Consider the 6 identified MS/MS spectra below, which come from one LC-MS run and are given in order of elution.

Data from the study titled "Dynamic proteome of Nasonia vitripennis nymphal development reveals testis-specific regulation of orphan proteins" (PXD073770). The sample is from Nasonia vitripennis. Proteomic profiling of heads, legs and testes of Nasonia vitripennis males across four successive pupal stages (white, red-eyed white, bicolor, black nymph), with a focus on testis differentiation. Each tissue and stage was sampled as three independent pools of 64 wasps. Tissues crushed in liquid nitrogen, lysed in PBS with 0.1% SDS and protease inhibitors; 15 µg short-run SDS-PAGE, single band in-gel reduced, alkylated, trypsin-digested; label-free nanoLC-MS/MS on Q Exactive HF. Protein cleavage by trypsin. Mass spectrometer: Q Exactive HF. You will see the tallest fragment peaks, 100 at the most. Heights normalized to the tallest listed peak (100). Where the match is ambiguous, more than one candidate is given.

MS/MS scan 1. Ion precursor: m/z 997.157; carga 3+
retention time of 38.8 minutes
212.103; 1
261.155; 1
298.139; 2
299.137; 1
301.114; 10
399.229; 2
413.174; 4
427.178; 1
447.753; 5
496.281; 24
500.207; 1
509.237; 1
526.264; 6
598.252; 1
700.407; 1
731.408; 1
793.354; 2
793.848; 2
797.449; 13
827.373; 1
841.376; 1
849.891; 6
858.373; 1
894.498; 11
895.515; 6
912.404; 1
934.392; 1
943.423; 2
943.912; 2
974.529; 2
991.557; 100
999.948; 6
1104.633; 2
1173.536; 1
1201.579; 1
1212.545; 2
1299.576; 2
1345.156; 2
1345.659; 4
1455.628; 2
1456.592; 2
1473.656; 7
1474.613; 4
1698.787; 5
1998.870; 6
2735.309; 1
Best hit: NGEPAEEANKTASSSPNSNIPPPPTQINK
Estimated confidence: 90%
Calculated monoisotopic mass: 2988.4425 Da
Share of listed intensity explained: 85%
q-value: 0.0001
Observed mass: 2988.449 Da
Residues whose order the peaks leave open: N1-E3, P4-E6, E7-A12, P16-N19, P24-I27, N28-K29
Assignments: 261.155: y2 | 700.407: y6 | 797.449: y7 | 399.229: y7 2+ | 894.498: y8 | 447.753: y8 2+ | 991.557: y9 | 496.281: y9 2+ | 1104.633: y10 | 1345.156: y26 2+ | 301.114: b3 | 598.252: b6 | 1212.545: b12 | 1299.576: b13 | 1473.656: b15 | 943.423: b19 2+ | 1998.870: b20 | 999.948: b20 2+ | 974.529: y9-NH3 | 1455.628: b15-H2O | 1456.592: b15-NH3 | 934.392: b19-H2O 2+ | 212.103: internal PN | 298.139: internal EPA | 413.174: internal PNSN | 427.178: internal EPAE | 526.264: internal PNSNI | 1345.659: y26 2+ M+1

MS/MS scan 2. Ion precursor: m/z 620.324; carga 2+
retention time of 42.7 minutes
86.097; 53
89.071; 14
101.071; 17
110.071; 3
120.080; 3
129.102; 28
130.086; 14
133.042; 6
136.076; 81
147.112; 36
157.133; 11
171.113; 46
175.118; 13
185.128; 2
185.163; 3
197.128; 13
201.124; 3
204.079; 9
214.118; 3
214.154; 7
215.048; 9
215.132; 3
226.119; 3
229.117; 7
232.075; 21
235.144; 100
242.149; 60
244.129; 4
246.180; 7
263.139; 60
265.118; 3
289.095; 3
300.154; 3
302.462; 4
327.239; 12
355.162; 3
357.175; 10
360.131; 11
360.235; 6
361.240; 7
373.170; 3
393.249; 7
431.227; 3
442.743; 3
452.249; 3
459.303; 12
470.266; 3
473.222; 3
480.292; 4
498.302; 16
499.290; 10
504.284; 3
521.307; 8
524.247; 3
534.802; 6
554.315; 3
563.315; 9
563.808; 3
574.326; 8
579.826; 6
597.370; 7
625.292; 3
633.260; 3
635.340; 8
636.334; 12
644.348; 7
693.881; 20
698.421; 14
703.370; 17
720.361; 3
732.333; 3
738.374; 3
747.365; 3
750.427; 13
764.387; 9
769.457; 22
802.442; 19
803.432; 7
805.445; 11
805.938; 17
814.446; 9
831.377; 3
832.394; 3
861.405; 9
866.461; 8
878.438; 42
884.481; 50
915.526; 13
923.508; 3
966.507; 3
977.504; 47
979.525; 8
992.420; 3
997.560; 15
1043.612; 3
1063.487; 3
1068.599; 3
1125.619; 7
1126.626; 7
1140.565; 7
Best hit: VYVNQDQFVK
Estimated confidence: 99%
Calculated monoisotopic mass: 1238.6295 Da
Share of listed intensity explained: 39%
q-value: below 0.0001
Observed mass: 1238.633 Da
Residues whose order the peaks leave open: none
Assignments: 147.112: y1 | 246.180: y2 | 393.249: y3 | 521.307: y4 | 636.334: y5 | 764.387: y6 | 878.438: y7 | 977.504: y8 | 1140.565: y9 | 263.139: b2 | 129.102: y1-H2O | 130.086: y1-NH3 | 504.284: y4-NH3 | 747.365: y6-NH3 | 861.405: y7-NH3 | 235.144: a2 | 101.071: imm(Q) | 120.080: imm(F) | 136.076: imm(Y)
Probable co-eluting peptide: LGALDATVHTIK/2 at m/z 619.86, with 171.113: b2 | 242.149: b3 | 498.302: y4 | 597.370: y5 | 698.421: y6 | 769.457: y7 | 884.481: y8 | 979.525: b10 | 997.560: y9 | 1068.599: y10 | 1125.619: y11

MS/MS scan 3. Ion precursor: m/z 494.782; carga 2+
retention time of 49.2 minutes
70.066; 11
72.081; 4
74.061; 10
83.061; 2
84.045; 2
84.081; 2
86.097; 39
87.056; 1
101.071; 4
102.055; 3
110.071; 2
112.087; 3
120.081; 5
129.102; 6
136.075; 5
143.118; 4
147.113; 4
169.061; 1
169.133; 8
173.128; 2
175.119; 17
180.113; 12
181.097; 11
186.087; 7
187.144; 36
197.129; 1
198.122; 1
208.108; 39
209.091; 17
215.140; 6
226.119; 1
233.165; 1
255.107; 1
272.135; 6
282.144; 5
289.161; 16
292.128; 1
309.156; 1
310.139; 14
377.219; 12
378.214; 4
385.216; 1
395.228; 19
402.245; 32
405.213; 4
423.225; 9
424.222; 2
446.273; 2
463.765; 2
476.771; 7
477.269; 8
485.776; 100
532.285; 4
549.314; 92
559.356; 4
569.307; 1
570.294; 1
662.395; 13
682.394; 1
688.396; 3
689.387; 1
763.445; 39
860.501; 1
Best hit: QPTIFLNR
Estimated confidence: 99%
Calculated monoisotopic mass: 987.5502 Da
Share of listed intensity explained: 78%
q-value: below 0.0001
Observed mass: 987.549 Da
Residues whose order the peaks leave open: none
Assignments: 175.119: y1 | 289.161: y2 | 402.245: y3 | 549.314: y4 | 662.395: y5 | 763.445: y6 | 860.501: y7 | 226.119: b2 | 272.135: y2-NH3 | 385.216: y3-NH3 | 532.285: y4-NH3 | 208.108: b2-H2O | 209.091: b2-NH3 | 309.156: b3-H2O | 310.139: b3-NH3 | 423.225: b4-NH3 | 569.307: b5-H2O | 570.294: b5-NH3 | 682.394: b6-H2O | 101.071: a1 | 198.122: a2 | 485.776: precursor-H2O 2+ | 187.144: internal TI-CO | 197.129: internal TI-H2O | 215.140: internal TI | 70.066: imm(P) | 74.061: imm(T) | 84.045: imm(Q-NH3) | 86.097: imm(L/I) | 87.056: imm(N) | 112.087: imm(R-NH3) | 120.081: imm(F)

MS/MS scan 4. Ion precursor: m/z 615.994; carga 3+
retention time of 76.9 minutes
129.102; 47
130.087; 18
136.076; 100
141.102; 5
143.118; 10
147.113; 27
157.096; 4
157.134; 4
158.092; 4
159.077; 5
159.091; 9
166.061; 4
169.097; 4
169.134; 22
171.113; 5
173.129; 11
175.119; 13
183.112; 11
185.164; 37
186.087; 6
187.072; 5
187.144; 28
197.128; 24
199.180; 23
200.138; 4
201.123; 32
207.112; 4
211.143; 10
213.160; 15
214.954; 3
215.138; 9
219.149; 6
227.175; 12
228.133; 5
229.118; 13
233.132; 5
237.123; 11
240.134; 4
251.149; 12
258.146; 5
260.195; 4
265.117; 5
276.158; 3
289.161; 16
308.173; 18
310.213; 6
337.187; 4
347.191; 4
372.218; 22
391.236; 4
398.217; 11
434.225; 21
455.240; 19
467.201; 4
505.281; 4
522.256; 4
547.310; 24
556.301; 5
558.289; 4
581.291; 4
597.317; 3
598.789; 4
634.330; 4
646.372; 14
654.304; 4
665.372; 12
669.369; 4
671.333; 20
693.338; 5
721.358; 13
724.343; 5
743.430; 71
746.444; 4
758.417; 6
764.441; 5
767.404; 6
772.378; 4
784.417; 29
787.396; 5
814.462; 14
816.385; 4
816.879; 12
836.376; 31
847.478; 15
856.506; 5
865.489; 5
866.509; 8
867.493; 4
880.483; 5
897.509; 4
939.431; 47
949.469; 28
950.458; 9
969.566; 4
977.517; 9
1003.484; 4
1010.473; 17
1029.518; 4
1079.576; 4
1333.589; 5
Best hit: DLKAENLLLDSEMNIK
Estimated confidence: 98%
Calculated monoisotopic mass: 1844.9554 Da
Share of listed intensity explained: 24%
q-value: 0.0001
Observed mass: 1844.960 Da
Residues whose order the peaks leave open: D1-L2, K3-N6, M13-N14
Assignments: 147.113: y1 | 260.195: y2 | 505.281: y4 | 634.330: y5 | 721.358: y6 | 836.376: y7 | 949.469: y8 | 229.118: b2 | 671.333: b6 | 784.417: b7 | 897.509: b8 | 129.102: y1-H2O | 130.087: y1-NH3 | 654.304: b6-NH3 | 767.404: b7-NH3 | 880.483: b8-NH3 | 201.123: a2

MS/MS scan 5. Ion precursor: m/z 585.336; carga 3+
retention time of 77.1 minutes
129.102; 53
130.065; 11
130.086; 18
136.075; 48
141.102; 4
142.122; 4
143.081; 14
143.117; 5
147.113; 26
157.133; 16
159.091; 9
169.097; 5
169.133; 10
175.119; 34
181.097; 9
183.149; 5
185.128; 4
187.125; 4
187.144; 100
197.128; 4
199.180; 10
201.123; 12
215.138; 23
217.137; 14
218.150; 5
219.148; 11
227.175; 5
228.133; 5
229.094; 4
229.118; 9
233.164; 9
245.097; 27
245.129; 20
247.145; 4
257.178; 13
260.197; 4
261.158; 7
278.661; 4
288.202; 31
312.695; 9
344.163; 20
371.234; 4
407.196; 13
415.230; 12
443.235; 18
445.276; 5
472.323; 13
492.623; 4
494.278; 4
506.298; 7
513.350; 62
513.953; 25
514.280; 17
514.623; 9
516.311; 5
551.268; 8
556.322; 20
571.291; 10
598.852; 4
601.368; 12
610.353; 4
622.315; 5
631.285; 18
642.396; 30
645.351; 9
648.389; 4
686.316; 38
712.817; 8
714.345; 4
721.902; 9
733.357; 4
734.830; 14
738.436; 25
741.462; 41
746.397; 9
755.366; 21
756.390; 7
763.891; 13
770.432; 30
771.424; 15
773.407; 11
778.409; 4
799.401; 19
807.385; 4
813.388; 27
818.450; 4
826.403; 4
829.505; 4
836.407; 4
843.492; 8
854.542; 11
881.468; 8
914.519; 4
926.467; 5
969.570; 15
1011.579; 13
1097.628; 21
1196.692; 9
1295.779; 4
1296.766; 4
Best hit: TIPM(+15.99)VVQDIVEPLKR
Estimated confidence: 99%
Calculated monoisotopic mass: 1752.9808 Da
Share of listed intensity explained: 41%
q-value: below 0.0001
Observed mass: 1752.986 Da
Residues whose order the peaks leave open: T1-I2, P12-K14
Assignments: 175.119: y1 | 513.350: y4 | 257.178: y4 2+ | 642.396: y5 | 741.462: y6 | 371.234: y6 2+ | 854.542: y7 | 969.570: y8 | 1097.628: y9 | 1196.692: y10 | 598.852: y10 2+ | 1295.779: y11 | 648.389: y11 2+ | 721.902: y12 2+ | 770.432: y13 2+ | 513.953: y13 3+ | 215.138: b2 | 312.695: y5-H2O 2+ | 738.436: y13-CH4SO 2+ | 818.450: y14-NH3 2+ | 197.128: b2-H2O | 187.144: a2 | 344.163: internal PM(+15.99)V | 443.235: internal PM(+15.99)VV | 571.291: internal PM(+15.99)VVQ | 686.316: internal PM(+15.99)VVQD

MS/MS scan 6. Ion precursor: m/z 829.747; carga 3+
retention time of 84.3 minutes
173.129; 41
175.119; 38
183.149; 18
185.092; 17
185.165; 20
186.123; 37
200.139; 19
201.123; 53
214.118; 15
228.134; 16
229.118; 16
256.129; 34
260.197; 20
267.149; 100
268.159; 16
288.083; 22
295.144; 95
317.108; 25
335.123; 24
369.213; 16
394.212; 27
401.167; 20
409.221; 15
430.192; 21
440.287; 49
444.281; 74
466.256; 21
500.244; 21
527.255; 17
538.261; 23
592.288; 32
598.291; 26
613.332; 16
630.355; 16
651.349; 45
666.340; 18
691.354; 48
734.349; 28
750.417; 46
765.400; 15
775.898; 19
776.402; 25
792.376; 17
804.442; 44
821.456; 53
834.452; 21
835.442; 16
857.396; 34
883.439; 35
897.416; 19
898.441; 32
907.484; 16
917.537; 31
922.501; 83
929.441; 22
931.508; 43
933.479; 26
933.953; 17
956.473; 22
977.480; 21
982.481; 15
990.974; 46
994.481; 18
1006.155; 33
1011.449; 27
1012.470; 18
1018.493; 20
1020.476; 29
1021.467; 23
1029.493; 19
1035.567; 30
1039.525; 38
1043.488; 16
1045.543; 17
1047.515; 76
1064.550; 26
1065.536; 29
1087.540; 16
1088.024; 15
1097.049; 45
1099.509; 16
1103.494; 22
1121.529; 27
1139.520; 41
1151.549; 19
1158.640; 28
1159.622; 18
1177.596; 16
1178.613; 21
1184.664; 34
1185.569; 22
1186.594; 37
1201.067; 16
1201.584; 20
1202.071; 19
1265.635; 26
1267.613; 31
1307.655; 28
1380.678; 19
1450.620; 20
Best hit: FFVLDEADGLLKQNYGEMIER
Estimated confidence: 99%
Calculated monoisotopic mass: 2486.2152 Da
Share of listed intensity explained: 23%
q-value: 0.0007
Observed mass: 2486.219 Da
Residues whose order the peaks leave open: D5-D8, G9-L10, G16-E20
Assignments: 175.119: y1 | 734.349: y6 | 897.416: y7 | 1011.449: y8 | 1139.520: y9 | 1267.613: y10 | 1380.678: y11 | 775.898: y13 2+ | 990.974: y17 2+ | 1047.515: y18 2+ | 1097.049: y19 2+ | 295.144: b2 | 394.212: b3 | 1088.024: y19-H2O 2+ | 666.340: b12-NH3 2+ | 267.149: a2 | 776.402: y13 2+ M+1